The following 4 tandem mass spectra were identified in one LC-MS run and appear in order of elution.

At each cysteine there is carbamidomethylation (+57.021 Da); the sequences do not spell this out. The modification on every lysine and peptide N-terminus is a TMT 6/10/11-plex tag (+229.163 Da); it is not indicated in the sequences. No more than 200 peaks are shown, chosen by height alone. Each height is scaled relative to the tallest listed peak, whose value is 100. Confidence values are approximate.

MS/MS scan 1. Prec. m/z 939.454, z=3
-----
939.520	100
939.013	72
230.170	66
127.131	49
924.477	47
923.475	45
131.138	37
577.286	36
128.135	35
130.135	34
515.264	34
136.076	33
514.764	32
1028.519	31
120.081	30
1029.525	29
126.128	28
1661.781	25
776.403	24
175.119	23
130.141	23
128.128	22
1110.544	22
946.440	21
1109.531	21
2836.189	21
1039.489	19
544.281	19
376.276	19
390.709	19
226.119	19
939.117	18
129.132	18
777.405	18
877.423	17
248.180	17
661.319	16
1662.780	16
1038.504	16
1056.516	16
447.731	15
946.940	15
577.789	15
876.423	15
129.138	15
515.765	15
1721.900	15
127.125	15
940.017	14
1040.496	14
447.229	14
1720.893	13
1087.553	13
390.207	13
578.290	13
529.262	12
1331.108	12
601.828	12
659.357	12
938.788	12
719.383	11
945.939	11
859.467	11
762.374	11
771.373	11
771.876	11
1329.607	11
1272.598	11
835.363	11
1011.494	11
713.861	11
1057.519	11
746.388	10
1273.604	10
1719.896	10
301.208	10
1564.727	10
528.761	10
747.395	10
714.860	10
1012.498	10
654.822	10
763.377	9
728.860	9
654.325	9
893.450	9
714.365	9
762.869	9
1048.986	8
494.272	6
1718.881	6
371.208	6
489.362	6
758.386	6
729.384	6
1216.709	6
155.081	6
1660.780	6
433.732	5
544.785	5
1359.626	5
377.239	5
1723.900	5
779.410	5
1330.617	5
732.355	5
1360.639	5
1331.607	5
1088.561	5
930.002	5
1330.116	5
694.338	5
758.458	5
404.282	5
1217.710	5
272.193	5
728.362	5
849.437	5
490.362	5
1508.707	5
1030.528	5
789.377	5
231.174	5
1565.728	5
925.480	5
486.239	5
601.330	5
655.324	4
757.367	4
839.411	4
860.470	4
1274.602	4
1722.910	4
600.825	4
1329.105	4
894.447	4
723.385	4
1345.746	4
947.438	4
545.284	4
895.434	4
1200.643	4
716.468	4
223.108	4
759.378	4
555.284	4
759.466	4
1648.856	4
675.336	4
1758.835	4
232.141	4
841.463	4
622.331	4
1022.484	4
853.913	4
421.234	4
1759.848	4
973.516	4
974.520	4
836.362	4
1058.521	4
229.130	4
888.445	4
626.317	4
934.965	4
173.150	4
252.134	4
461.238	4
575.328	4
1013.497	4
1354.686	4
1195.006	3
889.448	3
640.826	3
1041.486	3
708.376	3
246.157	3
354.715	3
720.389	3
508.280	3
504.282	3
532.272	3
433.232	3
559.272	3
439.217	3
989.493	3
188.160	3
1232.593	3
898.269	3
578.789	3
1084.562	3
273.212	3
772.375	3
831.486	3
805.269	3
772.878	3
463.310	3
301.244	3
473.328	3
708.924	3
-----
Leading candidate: FMRDNYPPGFSYADFGPQFTAR picked at isotope +3
How sure: secure, 99%
Could also be: none close
PTMs: only the fixed ones
Molecular formula: C128[13C]4H182N31[15N]O35S
Theoretical neutral mass: 2812.3271 Da
Cleavages seen: 18 of 21
Order not fixed by the main ion series: R3-D4, P8-G9, F19-T20
Matched peaks: 175.119 y1, 246.157 y2, 494.272 y4, 622.331 y5, 719.383 y6, 776.403 y7, 923.475 y8, 1038.504 y9, 1109.531 y10, 1272.598 y11, 1359.626 y12, 1660.780 y15, 377.239 b1, 508.280 b2, 779.410 b4, 390.207 b4++, 893.450 b5, 447.229 b5++, 1056.516 b6, 528.761 b6++, 577.286 b7++, 654.325 b9++, 771.373 b11++, 945.939 b14++, 229.130 y2-NH3, 759.378 y7-NH3, 762.374 b4-NH3, 876.423 b5-NH3, 1039.489 b6-NH3, 1028.519 a6, 252.134 int PPG, 486.239 int PPGFS, 120.081 imm F, 136.076 imm Y, 230.170 intact tag, 126.128 reporter ion, 127.125 reporter ion, 127.131 reporter ion, 128.128 reporter ion, 128.135 reporter ion, 129.132 reporter ion, 129.138 reporter ion, 130.135 reporter ion, 130.141 reporter ion, 131.138 reporter ion, 231.174 intact tag 13C, 390.709 b4++ 13C, 447.731 b5++ 13C, 529.262 b6++ 13C, 577.789 b7++ 13C, 578.290 b7++ 13C2, 578.789 b7++ 13C3, 654.822 b9++ 13C, 655.324 b9++ 13C2, 720.389 y6 13C, 763.377 b4-NH3 13C, 771.876 b11++ 13C, 772.375 b11++ 13C2, 772.878 b11++ 13C3, 777.405 y7 13C, 877.423 b5-NH3 13C, 894.447 b5 13C, 924.477 y8 13C, 925.480 y8 13C2, 946.440 b14++ 13C, 946.940 b14++ 13C2, 947.438 b14++ 13C3, 1029.525 a6 13C, 1030.528 a6 13C2, 1040.496 b6-NH3 13C, 1057.519 b6 13C, 1058.521 b6 13C2, 1110.544 y10 13C, 1273.604 y11 13C, 1274.602 y11 13C2, 1360.639 y12 13C, 1661.781 y15 13C, 1662.780 y15 13C2

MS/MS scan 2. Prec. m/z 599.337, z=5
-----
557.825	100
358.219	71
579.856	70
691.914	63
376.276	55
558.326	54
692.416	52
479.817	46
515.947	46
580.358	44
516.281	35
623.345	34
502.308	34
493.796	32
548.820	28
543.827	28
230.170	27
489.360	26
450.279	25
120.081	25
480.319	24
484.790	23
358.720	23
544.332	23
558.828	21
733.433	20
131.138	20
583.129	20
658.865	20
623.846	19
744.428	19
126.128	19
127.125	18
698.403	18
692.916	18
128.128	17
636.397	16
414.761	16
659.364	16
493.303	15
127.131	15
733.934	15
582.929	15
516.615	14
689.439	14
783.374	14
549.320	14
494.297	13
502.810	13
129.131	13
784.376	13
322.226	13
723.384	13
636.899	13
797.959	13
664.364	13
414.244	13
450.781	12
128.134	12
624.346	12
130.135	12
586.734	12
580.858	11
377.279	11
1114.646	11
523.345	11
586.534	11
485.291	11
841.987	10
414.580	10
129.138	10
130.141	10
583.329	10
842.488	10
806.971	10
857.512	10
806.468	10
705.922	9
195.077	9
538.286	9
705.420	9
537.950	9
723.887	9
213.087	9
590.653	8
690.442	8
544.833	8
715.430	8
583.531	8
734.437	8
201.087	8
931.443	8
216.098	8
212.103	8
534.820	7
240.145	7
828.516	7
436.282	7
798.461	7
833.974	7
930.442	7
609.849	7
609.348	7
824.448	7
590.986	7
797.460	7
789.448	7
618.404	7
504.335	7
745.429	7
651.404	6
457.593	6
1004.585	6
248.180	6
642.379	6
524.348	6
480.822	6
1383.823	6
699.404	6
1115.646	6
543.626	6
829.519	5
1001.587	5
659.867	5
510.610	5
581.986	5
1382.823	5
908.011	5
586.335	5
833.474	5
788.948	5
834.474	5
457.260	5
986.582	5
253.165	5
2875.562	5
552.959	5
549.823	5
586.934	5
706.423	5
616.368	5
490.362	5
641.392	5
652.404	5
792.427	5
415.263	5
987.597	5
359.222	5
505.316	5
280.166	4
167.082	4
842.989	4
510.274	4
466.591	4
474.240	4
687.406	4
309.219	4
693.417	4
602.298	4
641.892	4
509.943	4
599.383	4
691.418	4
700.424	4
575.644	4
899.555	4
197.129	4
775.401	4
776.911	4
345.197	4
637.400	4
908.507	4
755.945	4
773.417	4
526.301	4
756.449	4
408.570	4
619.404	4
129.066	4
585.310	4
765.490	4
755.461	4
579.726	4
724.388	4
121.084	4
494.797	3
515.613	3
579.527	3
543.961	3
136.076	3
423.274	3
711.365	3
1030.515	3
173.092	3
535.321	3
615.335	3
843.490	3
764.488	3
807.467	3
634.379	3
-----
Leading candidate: RLTDLASQMAEM[Oxidation]QLAELRAEIK picked at isotope +1
How sure: probable, 90%
Could also be: none close
PTMs: oxidation on M12
Molecular formula: C122[13C]8H225N33[15N]2O40S2
Theoretical neutral mass: 2990.6299 Da
Cleavages seen: 17 of 21
Order not fixed by the main ion series: R1-D4, A15-E16
Matched peaks: 376.276 y1, 489.360 y2, 618.404 y3, 689.439 y4, 423.274 y5++, 479.817 y6++, 579.856 y8++, 636.397 y9++, 700.424 y10++, 715.430 b4, 358.219 b4++, 828.516 b5, 414.761 b5++, 899.555 b6, 450.279 b6++, 986.582 b7, 493.796 b7++, 1114.646 b8, 557.825 b8++, 623.345 b9++, 658.865 b10++, 723.384 b11++, 1382.823 y10-NH3, 691.418 y10-H2O++, 691.914 y10-NH3++, 698.403 b4-NH3, 484.790 b7-H2O++, 548.820 b8-H2O++, 586.335 precursor-CH4SO^5, 173.092 int AE-CO, 201.087 int AE, 216.098 int SQ, 230.170 intact tag, 126.128 reporter ion, 127.125 reporter ion, 127.131 reporter ion, 128.128 reporter ion, 128.134 reporter ion, 129.131 reporter ion, 129.138 reporter ion, 130.135 reporter ion, 130.141 reporter ion, 131.138 reporter ion, 358.720 b4++ 13C, 359.222 b4++ 13C2, 377.279 y1 13C, 415.263 b5++ 13C, 450.781 b6++ 13C, 480.319 y6++ 13C, 480.822 y6++ 13C2, 485.291 b7-H2O++ 13C, 490.362 y2 13C, 494.297 b7++ 13C, 494.797 b7++ 13C2, 549.320 b8-H2O++ 13C, 549.823 b8-H2O++ 13C2, 558.326 b8++ 13C, 558.828 b8++ 13C2, 580.358 y8++ 13C, 580.858 y8++ 13C2, 586.534 precursor-CH4SO^5 13C, 586.734 precursor-CH4SO^5 13C2, 586.934 precursor-CH4SO^5 13C3, 619.404 y3 13C, 623.846 b9++ 13C, 624.346 b9++ 13C2, 636.899 y9++ 13C, 637.400 y9++ 13C2, 659.364 b10++ 13C, 659.867 b10++ 13C2, 690.442 y4 13C, 692.416 y10-NH3++ 13C, 692.916 y10-NH3++ 13C2, 693.417 y10-NH3++ 13C3, 699.404 b4-NH3 13C, 723.887 b11++ 13C, 724.388 b11++ 13C2, 829.519 b5 13C, 1115.646 b8 13C, 1383.823 y10-NH3 13C

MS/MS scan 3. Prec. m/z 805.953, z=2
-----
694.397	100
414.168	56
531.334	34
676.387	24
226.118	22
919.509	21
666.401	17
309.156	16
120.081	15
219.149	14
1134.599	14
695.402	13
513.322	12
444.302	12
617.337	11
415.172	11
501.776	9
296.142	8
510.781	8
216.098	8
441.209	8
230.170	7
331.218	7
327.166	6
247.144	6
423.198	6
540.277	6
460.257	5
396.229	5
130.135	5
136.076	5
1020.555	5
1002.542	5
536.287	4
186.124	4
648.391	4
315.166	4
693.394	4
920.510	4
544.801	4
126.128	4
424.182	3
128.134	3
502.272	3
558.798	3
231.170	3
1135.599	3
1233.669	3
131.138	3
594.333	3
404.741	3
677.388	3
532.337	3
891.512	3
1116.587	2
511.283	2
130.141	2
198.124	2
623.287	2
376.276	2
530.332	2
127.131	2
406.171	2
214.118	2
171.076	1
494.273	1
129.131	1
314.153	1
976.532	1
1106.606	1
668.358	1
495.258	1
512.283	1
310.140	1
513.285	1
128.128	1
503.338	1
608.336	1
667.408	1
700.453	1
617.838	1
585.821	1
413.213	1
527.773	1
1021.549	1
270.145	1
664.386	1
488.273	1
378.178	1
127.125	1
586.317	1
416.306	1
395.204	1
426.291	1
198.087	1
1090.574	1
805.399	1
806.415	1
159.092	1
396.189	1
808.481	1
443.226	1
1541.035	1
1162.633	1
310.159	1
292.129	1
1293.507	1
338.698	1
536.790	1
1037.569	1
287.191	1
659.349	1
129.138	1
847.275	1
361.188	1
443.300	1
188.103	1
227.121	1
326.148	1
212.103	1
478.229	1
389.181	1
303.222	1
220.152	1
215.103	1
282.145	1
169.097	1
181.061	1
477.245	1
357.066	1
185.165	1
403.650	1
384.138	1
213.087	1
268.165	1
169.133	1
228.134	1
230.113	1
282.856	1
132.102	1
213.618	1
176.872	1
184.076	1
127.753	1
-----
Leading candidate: TLSYPQTNVFVI
How sure: secure, 99%
Could also be: none close
PTMs: only the fixed ones
Molecular formula: C73[13C]4H120N15[15N]O21
Theoretical neutral mass: 1609.8918 Da
Cleavages seen: 10 of 11
Termini: one end was not made by the enzyme
Order not fixed by the main ion series: P5-Q6
Matched peaks: 132.102 y1, 231.170 y2, 331.218 b1, 444.302 b2, 531.334 b3, 694.397 b4, 919.509 b6, 1020.555 b7, 1134.599 b8, 1233.669 b9, 426.291 b2-H2O, 513.322 b3-H2O, 676.387 b4-H2O, 1002.542 b7-H2O, 1116.587 b8-H2O, 303.222 a1, 416.306 a2, 503.338 a3, 666.401 a4, 891.512 a6, 1106.606 a8, 186.124 int NV-CO, 188.103 int TN-CO, 198.087 int TN-H2O, 198.124 int PQ-CO, 212.103 int QT-H2O, 214.118 int NV, 216.098 int TN, 219.149 int VF-CO, 226.118 int PQ, 230.113 int QT, 247.144 int VF, 309.156 int PQT-H2O, 315.166 int TNV, 327.166 int PQT, 361.188 int NVF, 389.181 int YPQ, 441.209 int PQTN, 443.226 int QTNV, 460.257 int NVFV, 540.277 int PQTNV, 120.081 imm F, 136.076 imm Y, 230.170 intact tag, 126.128 reporter ion, 127.125 reporter ion, 127.131 reporter ion, 128.128 reporter ion, 128.134 reporter ion, 129.131 reporter ion, 129.138 reporter ion, 130.135 reporter ion, 130.141 reporter ion, 131.138 reporter ion, 220.152 int VF-CO 13C, 227.121 int PQ 13C, 310.159 int PQT-H2O 13C, 532.337 b3 13C, 667.408 a4 13C, 677.388 b4-H2O 13C, 695.402 b4 13C, 920.510 b6 13C, 1135.599 b8 13C

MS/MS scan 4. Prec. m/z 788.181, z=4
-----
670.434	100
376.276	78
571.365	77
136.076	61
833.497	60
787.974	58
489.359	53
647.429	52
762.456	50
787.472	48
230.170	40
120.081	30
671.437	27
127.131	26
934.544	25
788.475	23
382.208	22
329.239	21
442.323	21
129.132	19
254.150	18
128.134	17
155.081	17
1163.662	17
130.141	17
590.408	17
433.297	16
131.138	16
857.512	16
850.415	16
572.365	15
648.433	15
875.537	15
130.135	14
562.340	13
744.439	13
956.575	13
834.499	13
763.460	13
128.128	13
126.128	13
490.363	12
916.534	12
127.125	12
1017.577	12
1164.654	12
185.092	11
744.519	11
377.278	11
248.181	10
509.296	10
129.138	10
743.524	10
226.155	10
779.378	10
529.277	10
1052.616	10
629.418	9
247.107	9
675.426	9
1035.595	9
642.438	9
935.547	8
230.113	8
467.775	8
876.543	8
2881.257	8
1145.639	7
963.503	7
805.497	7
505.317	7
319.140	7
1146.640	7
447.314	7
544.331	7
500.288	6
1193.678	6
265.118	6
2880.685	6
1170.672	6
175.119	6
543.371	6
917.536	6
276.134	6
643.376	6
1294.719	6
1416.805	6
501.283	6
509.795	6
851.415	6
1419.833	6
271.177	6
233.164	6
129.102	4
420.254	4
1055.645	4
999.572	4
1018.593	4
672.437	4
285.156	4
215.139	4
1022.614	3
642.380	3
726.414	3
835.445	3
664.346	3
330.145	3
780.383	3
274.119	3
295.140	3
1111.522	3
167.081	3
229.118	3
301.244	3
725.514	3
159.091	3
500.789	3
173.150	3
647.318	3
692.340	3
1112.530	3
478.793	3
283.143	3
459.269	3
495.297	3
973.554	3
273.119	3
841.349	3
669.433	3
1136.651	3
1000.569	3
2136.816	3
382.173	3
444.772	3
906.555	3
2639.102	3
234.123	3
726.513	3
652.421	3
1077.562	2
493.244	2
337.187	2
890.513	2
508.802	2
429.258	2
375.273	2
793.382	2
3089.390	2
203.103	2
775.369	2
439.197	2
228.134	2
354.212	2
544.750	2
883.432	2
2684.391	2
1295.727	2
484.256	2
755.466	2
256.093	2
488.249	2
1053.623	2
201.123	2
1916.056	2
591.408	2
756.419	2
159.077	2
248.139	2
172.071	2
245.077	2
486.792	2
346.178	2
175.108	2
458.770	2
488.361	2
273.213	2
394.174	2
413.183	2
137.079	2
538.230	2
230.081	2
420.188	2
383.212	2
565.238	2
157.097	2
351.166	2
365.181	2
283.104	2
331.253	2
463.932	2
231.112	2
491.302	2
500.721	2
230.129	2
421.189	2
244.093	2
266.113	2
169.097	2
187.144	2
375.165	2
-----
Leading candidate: VLEVYTTQPGVQFYTGNFLDGTLK picked at isotope +1
How sure: secure, 99%
Could also be: none close
PTMs: only the fixed ones
Molecular formula: C141[13C]8H228N30[15N]2O42
Theoretical neutral mass: 3147.6898 Da
Cleavages seen: 18 of 23
Order not fixed by the main ion series: Q8-V11, Q12-Y14
Matched peaks: 376.276 y1, 489.359 y2, 590.408 y3, 647.429 y4, 762.456 y5, 875.537 y6, 1022.614 y7, 1136.651 y8, 1193.678 y9, 1294.719 y10, 329.239 b1, 442.323 b2, 571.365 b3, 670.434 b4, 833.497 b5, 934.544 b6, 1035.595 b7, 1416.805 b11, 629.418 y4-H2O, 744.439 y5-H2O, 652.421 b4-H2O, 916.534 b6-H2O, 1017.577 b7-H2O, 1145.639 b8-H2O, 301.244 a1, 543.371 a3, 642.438 a4, 805.497 a5, 906.555 a6, 129.102 int GV-CO, 155.081 int PG, 157.097 int GV, 159.077 int TG, 172.071 int GN, 175.108 int TT-CO, 185.092 int TT-H2O, 187.144 int TL-CO, 201.123 int EV-CO, 203.103 int TT, 215.139 int TL, 228.134 int VQ, 229.118 int EV, 230.113 int TQ, 247.107 int YT-H2O, 248.139 int QF-CO, 254.150 int PGV, 265.118 int YT, 273.119 int TGN, 276.134 int QF, 285.156 int GVQ, 319.140 int GNF, 382.208 int QPGV, 420.188 int TGNF, 439.197 int QFY, 529.277 int PGVQF, 692.340 int PGVQFY, 120.081 imm F, 136.076 imm Y, 230.170 intact tag, 126.128 reporter ion, 127.125 reporter ion, 127.131 reporter ion, 128.128 reporter ion, 128.134 reporter ion, 129.132 reporter ion, 129.138 reporter ion, 130.135 reporter ion, 130.141 reporter ion, 131.138 reporter ion, 137.079 imm Y 13C, 377.278 y1 13C, 383.212 int QPGV 13C, 490.363 y2 13C, 572.365 b3 13C, 591.408 y3 13C, 648.433 y4 13C, 671.437 b4 13C, 672.437 b4 13C2, 763.460 y5 13C, 834.499 b5 13C, 876.543 y6 13C, 917.536 b6-H2O 13C, 935.547 b6 13C, 1146.640 b8-H2O 13C, 1295.727 y10 13C

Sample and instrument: The material is from Homo sapiens. The sample: material: lung tissue; clinical group: never-smoker lung adenocarcinoma without EGFR or ALK alteration; extract: tryptic peptides, high-pH reversed-phase fraction, global proteome; fraction: 10. The digest was prepared with trypsin. Instrument: Q Exactive, HCD.